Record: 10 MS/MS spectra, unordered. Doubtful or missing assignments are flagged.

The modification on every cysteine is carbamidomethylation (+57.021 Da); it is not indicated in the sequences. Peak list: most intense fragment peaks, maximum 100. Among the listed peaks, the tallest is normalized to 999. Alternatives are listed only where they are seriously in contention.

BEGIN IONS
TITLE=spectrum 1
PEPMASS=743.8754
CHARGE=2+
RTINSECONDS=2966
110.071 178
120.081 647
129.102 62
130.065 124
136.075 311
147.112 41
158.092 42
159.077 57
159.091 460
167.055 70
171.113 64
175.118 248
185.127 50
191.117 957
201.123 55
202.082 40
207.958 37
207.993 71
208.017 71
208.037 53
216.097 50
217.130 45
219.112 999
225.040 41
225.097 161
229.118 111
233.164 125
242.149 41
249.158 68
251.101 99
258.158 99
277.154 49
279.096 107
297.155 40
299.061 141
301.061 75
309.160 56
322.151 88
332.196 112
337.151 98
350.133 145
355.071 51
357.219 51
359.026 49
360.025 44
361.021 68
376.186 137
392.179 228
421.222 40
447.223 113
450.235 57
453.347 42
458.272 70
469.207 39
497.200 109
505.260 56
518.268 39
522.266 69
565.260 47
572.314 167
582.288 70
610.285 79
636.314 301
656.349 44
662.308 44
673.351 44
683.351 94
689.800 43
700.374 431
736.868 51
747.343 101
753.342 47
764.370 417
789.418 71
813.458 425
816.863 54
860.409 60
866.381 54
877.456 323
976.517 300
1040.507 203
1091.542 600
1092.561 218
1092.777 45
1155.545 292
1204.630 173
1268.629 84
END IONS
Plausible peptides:
* AFIDYLQNTVM[+15.9949]R, 0.90
* AFIDYIQNTVM[+15.9949]R, 0.10
Calculated mass: 1485.7286 Da
Precursor neutral mass: 1485.736 Da
Order not shown by the fragments: A1-F2
Matched peaks for the leading candidate:
120.081  F immonium
136.075  Y immonium
158.092  y1-NH3
175.118  y1
191.117  a2
201.123  int TV
216.097  int NT
219.112  b2
229.118  int ID
242.149  int LQ
249.158  int YL-CO
251.101  int DY-CO
277.154  int YL
279.096  int DY
322.151  y2
332.196  b3
376.186  int FID
392.179  int IDY
421.222  y3
447.223  b4
458.272  y4-CH4SO
522.266  y4
572.314  y5-CH4SO
582.288  a5
610.285  b5
636.314  y5
700.374  y6-CH4SO
747.343  y6-NH3
764.370  y6
813.458  y7-CH4SO
877.456  y7
976.517  y8-CH4SO
1040.507  y8
1091.542  y9-CH4SO
1155.545  y9
1204.630  y10-CH4SO
1268.629  y10

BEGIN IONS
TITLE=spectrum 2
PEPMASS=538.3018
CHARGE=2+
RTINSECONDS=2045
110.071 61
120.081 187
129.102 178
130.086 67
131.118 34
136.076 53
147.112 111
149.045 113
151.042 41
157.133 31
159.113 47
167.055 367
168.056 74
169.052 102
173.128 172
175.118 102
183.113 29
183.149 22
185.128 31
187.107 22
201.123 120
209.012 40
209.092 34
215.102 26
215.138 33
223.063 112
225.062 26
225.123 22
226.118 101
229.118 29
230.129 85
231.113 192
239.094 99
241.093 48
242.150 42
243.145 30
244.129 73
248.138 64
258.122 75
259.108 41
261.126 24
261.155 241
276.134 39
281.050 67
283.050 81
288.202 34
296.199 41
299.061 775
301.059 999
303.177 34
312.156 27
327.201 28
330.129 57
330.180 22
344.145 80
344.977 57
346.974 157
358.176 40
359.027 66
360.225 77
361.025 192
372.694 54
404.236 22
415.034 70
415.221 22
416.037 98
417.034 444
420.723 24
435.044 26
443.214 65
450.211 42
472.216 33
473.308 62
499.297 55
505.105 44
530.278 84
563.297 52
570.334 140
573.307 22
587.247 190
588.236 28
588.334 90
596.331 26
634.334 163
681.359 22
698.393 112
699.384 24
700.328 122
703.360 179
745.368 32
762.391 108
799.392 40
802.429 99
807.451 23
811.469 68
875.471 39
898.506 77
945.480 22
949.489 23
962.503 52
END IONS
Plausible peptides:
* ISLQALM[+15.9949]QR, 0.90
Calculated mass: 1074.5856 Da
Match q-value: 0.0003
Precursor neutral mass: 1074.589 Da
Order not shown by the fragments: none
Matched peaks:
173.128  a2
175.118  y1
183.113  b2-H2O
201.123  b2
296.199  b3-H2O
303.177  y2
450.211  y3
499.297  y4-CH4SO
563.297  y4
570.334  y5-CH4SO
634.334  y5
698.393  y6-CH4SO
745.368  y6-NH3
762.391  y6
875.471  y7
898.506  y8-CH4SO
945.480  y8-NH3
962.503  y8

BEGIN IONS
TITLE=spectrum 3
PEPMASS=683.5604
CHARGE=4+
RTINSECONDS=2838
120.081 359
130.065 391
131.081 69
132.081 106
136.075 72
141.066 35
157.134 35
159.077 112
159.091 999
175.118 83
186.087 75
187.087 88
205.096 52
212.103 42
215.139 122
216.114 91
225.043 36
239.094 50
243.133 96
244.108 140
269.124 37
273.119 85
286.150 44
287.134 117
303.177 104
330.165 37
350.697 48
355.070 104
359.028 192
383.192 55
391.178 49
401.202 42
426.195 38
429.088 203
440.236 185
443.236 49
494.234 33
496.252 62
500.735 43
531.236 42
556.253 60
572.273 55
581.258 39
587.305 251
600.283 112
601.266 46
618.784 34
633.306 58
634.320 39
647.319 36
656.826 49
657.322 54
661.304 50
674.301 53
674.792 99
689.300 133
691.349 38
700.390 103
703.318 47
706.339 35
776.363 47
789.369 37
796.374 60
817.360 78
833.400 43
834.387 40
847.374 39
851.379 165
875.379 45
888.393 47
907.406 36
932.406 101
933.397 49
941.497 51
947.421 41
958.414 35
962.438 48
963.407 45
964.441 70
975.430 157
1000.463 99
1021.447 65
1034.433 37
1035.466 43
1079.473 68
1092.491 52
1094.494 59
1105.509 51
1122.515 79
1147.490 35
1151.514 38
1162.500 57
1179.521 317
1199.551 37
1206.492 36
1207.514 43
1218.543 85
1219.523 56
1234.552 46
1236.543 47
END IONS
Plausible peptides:
* ADVDHFYDAGDNVIAQGFYHGTYR, 0.90
Calculated mass: 2730.2099 Da
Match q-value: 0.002
Precursor neutral mass: 2730.212 Da
Order not shown by the fragments: A1-A9, G10-V13, A15-Q16, G17-F18, G21-Y23
Matched peaks:
120.081  F immonium
136.075  Y immonium
159.077  a2
175.118  y1
496.252  y4
500.735  y8²⁺
556.253  y9-NH3²⁺
600.283  y10²⁺
633.306  y5
656.826  y11²⁺
796.374  y6
1000.463  y8
1034.433  b9
1199.551  y10

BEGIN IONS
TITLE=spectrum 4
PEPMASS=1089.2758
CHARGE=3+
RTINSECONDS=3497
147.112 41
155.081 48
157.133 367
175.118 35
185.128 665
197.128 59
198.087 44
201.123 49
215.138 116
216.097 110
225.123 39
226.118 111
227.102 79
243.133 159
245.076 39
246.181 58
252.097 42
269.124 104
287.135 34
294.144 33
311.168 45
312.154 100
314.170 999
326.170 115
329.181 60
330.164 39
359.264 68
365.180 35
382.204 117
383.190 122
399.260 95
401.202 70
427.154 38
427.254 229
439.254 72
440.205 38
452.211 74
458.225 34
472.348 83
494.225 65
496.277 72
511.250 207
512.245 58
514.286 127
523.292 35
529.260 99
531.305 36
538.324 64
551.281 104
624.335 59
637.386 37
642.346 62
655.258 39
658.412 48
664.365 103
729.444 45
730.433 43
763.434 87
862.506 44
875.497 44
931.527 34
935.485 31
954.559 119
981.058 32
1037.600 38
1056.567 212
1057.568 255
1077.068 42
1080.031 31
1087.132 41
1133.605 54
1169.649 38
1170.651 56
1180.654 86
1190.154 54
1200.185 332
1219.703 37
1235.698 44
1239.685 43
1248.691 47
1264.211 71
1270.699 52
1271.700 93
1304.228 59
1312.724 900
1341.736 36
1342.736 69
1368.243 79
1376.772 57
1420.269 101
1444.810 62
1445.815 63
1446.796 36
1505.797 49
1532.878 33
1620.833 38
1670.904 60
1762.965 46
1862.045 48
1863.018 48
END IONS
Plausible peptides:
* AIEISQPGAPEVLVVTERPVPEPQAGELLVK, 0.99
Calculated mass: 3264.7969 Da
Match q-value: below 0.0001
Precursor neutral mass: 3264.806 Da
Order not shown by the fragments: A1-I2, P10-E11, T16-E17, P19-V20, P21-E22, P23-Q24, G26-E27
Matched peaks:
147.112  y1
155.081  int PG
157.133  a2
185.128  b2
197.128  int PV
198.087  int SQ-H2O
201.123  int IS
215.138  int IE-CO
216.097  int SQ
225.123  int IE-H2O
226.118  int QP
227.102  int PE
243.133  int IE
246.181  y2
311.168  int ISQ-H2O
312.154  int EIS-H2O
314.170  b3
326.170  int PEV
329.181  int ISQ
330.164  int EIS
359.264  y3
399.260  a4
427.254  b4
439.254  int PEVL
452.211  int PEPQ
458.225  int EISQ
472.348  y4
496.277  b5-H2O
514.286  b5
538.324  int PEVLV
551.281  int PGAPEV
624.335  b6-H2O
637.386  int PEVLVV
642.346  b6
658.412  y6
729.444  y7
931.527  y17²⁺
954.559  y9
981.058  y18²⁺
1037.600  y19²⁺
1087.132  y20²⁺
1180.654  y11
1200.185  y22²⁺
1235.698  y23²⁺
1264.211  y24²⁺
1304.228  y25-NH3²⁺
1312.724  y25²⁺
1368.243  y26-NH3²⁺
1376.772  y13
1420.269  y27²⁺
1532.878  y14
1762.965  y16
1862.045  y17

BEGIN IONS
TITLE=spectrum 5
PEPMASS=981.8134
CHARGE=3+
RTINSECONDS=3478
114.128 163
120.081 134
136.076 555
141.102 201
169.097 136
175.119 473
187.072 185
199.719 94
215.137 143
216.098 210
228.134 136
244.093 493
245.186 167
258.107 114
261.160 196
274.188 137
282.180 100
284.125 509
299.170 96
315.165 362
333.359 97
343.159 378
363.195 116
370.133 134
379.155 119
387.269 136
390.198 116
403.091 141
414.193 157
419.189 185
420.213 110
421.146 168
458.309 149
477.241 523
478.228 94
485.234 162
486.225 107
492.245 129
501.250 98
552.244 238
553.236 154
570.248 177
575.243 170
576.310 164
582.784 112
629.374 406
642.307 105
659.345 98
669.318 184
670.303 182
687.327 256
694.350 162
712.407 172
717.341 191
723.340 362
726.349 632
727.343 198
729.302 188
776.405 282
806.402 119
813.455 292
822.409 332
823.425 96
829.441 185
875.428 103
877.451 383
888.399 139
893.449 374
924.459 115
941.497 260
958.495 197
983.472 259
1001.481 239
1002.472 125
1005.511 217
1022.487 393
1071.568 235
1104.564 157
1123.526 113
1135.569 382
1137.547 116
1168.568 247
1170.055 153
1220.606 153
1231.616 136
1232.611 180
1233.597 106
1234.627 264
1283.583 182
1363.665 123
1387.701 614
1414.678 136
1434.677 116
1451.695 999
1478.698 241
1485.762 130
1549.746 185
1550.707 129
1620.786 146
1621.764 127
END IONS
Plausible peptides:
* EGNSSLVSNLYSQLPADYQTM[+15.9949]GNALVR, 0.99
Calculated mass: 2942.4080 Da
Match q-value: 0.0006
Precursor neutral mass: 2942.418 Da
Order not shown by the fragments: E1-G2, N3-V7, S8-N9, Y11-L14, P15-A16, G22-N23
Matched peaks:
136.076  Y immonium
175.119  y1
187.072  b2
274.188  y2
282.180  int LPA
284.125  int PAD
299.170  int NAL
315.165  int SNL
370.133  b4-H2O
387.269  y3
458.309  y4
478.228  int SNLY
492.245  int LYSQ
570.248  b6-H2O
575.243  int PADYQ
629.374  y6
642.307  y11²⁺
669.318  b7-H2O
670.303  b7-NH3
687.327  b7
694.350  y13-CH4SO²⁺
712.407  y7-CH4SO
717.341  y13-H2O²⁺
726.349  y13²⁺
776.405  y7
813.455  y8-CH4SO
877.451  y8
888.399  b9
983.472  b10-H2O
1001.481  b10
1005.511  y9
1168.568  y10
1170.055  y21-NH3²⁺
1233.597  b12-H2O
1283.583  y11
1434.677  y13-NH3
1451.695  y13

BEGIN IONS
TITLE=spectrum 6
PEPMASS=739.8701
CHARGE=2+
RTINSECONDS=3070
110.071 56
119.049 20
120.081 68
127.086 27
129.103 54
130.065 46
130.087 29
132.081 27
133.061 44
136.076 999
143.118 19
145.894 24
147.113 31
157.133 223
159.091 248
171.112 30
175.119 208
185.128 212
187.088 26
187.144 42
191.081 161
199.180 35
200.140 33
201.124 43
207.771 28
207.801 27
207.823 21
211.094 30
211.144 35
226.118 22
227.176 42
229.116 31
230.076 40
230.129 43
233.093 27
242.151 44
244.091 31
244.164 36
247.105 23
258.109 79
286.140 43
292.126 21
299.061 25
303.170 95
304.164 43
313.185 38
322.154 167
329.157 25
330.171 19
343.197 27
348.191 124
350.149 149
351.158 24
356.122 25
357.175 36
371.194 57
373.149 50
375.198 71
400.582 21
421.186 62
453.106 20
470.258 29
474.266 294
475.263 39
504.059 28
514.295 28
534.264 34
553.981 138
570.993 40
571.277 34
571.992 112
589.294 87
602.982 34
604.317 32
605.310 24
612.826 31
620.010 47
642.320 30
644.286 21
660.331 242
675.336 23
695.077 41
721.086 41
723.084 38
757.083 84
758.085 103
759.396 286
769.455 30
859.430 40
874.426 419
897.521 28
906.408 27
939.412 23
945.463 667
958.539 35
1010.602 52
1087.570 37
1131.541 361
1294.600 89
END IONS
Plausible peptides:
* ALYWADVADVAER, 0.50
* AIYWADVADVAER, 0.50
Precursor neutral mass: 1477.726 Da
Matched peaks for the leading candidate:
136.076  Y immonium
143.118  int VA-CO
157.133  a2
159.091  W immonium
171.112  int VA
175.119  y1
185.128  b2
286.140  int ADV
304.164  y2
322.154  y6-NH3²⁺
348.191  b3
350.149  int YW
357.175  int ADVA
371.194  y7-H2O²⁺
373.149  int WAD
375.198  y3
421.186  int YWA
474.266  y4
571.277  y5-H2O
589.294  y5
605.310  b5
642.320  y6-H2O
660.331  y6
759.396  y7
874.426  y8
945.463  y9
1131.541  y10
1294.600  y11

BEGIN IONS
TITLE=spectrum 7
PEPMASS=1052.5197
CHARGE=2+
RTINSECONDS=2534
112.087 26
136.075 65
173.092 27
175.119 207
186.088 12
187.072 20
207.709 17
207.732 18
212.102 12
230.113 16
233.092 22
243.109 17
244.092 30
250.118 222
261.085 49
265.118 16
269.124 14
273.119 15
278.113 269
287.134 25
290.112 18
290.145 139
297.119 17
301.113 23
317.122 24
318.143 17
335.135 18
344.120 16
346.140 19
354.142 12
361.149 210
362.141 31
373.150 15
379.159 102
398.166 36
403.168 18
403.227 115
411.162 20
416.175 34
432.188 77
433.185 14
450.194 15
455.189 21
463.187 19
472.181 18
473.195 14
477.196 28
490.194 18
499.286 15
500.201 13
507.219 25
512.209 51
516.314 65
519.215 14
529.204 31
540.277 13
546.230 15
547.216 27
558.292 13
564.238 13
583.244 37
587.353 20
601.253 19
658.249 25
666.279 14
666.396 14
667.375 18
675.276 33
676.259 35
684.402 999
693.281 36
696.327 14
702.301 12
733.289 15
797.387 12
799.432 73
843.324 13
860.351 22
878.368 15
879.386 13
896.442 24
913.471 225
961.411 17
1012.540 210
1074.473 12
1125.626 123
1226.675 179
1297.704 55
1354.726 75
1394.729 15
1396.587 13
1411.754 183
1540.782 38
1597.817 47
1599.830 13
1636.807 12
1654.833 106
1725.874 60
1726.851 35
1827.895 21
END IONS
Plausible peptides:
* NYTAGGEGGATLVNDPALIDR, 0.99
Calculated mass: 2103.0233 Da
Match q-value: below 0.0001
Precursor neutral mass: 2103.025 Da
Order not shown by the fragments: N1-Y2
Matched peaks:
112.087  R-NH3 immonium
136.075  Y immonium
173.092  int TA
175.119  y1
186.088  int AGG
187.072  int GE
212.102  int TAG-H2O
230.113  int TAG
244.092  int GGE
250.118  a2
261.085  b2-NH3
265.118  int YT
273.119  y2-NH3
278.113  b2
287.134  int TAGG
290.145  y2
301.113  int GGEG
361.149  b3-H2O
379.159  b3
398.166  int NDPA
403.227  y3
432.188  b4-H2O
450.194  b4
490.194  b5-NH3
499.286  y4-NH3
507.219  b5
516.314  y4
546.230  b6-H2O
547.216  b6-NH3
564.238  b6
587.353  y5
666.396  y6-H2O
667.375  y6-NH3
675.276  b7-H2O
676.259  b7-NH3
684.402  y6
693.281  b7
799.432  y7
860.351  b10-H2O
878.368  b10
896.442  y8-NH3
913.471  y8
961.411  b11-H2O
1012.540  y9
1074.473  b12-H2O
1125.626  y10
1226.675  y11
1297.704  y12
1354.726  y13
1394.729  y14-NH3
1411.754  y14
1540.782  y15
1597.817  y16
1636.807  y17-H2O
1654.833  y17
1725.874  y18

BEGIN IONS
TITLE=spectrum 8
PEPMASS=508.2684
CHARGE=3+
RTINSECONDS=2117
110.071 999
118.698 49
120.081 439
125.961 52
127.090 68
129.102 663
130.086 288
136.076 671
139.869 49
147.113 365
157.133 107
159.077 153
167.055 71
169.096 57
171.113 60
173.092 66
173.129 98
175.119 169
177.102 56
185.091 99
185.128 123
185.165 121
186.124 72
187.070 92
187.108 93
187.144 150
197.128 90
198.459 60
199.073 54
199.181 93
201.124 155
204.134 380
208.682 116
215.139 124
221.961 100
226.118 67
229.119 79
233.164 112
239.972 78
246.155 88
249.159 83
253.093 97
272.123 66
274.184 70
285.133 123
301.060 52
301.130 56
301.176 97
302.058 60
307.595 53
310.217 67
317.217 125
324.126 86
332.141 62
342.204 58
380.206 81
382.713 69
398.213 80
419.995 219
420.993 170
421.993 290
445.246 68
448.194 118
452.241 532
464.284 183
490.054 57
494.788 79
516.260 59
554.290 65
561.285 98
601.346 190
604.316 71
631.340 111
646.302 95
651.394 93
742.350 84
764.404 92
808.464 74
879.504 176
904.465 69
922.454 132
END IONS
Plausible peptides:
* KDATTELYHFIGK, 0.99
Calculated mass: 1521.7827 Da
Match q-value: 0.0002
Precursor neutral mass: 1521.783 Da
Order not shown by the fragments: K1-T4, T5-E6
Matched peaks:
110.071  H immonium
120.081  F immonium
129.102  y1-H2O
130.086  y1-NH3
136.076  Y immonium
147.113  y1
159.077  int DA-CO
171.113  int IG
173.092  int AT
186.124  y2-H2O
187.070  int DA
187.108  y2-NH3
204.134  y2
226.118  b2-H2O
285.133  int HF
301.130  int YH
301.176  y5²⁺
317.217  y3
382.713  y6²⁺
448.194  int YHF
464.284  y4
554.290  y9²⁺
561.285  int LYHF
601.346  y5
631.340  y11-H2O²⁺
646.302  b6
742.350  b7-NH3
764.404  y6
922.454  b8

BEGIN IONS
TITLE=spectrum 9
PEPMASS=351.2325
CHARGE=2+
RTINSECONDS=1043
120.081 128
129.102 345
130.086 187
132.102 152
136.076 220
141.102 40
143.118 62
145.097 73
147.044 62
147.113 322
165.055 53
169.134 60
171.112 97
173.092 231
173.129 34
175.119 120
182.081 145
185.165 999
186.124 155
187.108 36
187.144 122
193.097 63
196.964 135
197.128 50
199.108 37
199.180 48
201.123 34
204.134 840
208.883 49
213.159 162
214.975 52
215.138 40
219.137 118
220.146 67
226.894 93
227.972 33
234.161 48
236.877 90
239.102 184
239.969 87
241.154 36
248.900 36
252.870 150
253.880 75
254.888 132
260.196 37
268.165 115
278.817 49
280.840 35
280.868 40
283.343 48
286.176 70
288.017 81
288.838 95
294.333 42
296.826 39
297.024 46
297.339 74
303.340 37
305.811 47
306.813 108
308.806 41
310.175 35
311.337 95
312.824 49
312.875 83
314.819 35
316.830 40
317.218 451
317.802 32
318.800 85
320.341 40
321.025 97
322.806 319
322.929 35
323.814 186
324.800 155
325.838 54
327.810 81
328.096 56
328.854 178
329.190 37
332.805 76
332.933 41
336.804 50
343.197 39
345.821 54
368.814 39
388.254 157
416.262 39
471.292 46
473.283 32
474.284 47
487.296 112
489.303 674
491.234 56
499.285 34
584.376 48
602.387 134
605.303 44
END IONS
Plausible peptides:
* VITAIGK, 0.99
Calculated mass: 700.4483 Da
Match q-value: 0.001
Precursor neutral mass: 700.450 Da
Order not shown by the fragments: none
Matched peaks:
129.102  y1-H2O
130.086  y1-NH3
147.113  y1
185.165  a2
186.124  y2-H2O
187.108  y2-NH3
204.134  y2
213.159  b2
268.165  int ITA-H2O
286.176  int ITA
317.218  y3
343.197  int TAIG
388.254  y4
471.292  y5-H2O
489.303  y5
584.376  y6-H2O
602.387  y6

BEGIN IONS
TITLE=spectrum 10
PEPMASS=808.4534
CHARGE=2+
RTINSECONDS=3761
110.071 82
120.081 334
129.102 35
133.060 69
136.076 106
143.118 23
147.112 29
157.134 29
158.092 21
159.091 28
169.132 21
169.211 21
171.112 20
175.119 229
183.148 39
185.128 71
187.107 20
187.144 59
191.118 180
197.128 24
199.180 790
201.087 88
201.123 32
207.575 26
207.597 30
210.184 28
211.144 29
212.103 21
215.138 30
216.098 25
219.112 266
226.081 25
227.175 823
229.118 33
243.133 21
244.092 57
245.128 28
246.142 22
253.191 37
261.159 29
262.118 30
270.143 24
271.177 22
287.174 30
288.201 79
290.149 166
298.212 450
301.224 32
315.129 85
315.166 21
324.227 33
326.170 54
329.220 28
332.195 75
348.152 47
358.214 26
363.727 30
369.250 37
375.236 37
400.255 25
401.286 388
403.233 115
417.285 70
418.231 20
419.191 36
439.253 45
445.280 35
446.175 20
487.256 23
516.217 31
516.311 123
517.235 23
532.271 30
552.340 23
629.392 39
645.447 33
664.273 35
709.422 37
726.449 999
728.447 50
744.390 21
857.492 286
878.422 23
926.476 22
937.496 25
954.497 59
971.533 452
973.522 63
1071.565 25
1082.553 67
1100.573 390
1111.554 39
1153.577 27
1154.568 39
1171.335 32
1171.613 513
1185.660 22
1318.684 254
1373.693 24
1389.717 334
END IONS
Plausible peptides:
* LIAFAENMPIDILR, 0.90
Calculated mass: 1614.8803 Da
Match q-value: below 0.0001
Precursor neutral mass: 1614.892 Da
Order not shown by the fragments: none
Matched peaks:
120.081  F immonium
157.134  int IA-CO
158.092  y1-NH3
175.119  y1
183.148  int PI-CO
185.128  int IA
191.118  int AF-CO
199.180  a2
201.087  int AE
201.123  int ID-CO
211.144  int PI
216.098  int EN-CO
219.112  int AF
226.081  int EN-H2O
227.175  b2
229.118  int ID
244.092  int EN
271.177  y2-NH3
288.201  y2
290.149  int AFA
298.212  b3
315.129  int AEN
326.170  int PID
332.195  int IAF
348.152  int FAE
401.286  y3
403.233  int IAFA
417.285  a4
419.191  int AFAE
439.253  int PIDI
445.280  b4
516.311  b5
552.340  int PIDIL
629.392  y5
709.422  y6-NH3
726.449  y6
857.492  y7
954.497  y8-NH3
971.533  y8
1100.573  b10
1171.613  y10
1318.684  y11
1389.717  y12

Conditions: The peptides result from digestion with trypsin. Fragment spectra were generated by HCD and measured on Q Exactive.